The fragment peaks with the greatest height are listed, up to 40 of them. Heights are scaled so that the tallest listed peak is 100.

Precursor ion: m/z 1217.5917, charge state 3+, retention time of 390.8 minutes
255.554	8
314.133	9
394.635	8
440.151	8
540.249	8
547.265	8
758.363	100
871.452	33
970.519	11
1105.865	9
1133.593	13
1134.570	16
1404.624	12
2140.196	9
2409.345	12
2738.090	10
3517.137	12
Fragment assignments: 547.27 -> y5 | 970.52 -> y9 | 1133.59 -> y10 | 758.36 -> b6 | 871.45 -> b7 | 1404.62 -> b12 | 314.13 -> TPD internal
Leading candidate: IFIHC(+57.02)SIDTESTPDTPFSLNEIYVLPNGVDEK (prob. 60%)
Observed mass: 3649.753 Da

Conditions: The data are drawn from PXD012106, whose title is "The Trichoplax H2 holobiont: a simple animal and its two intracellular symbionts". The sample is from Trichoplax sp. H2. Conditions of this sample: material: whole animals. Cleavage enzyme: trypsin. Acquisition: HCD on Q Exactive.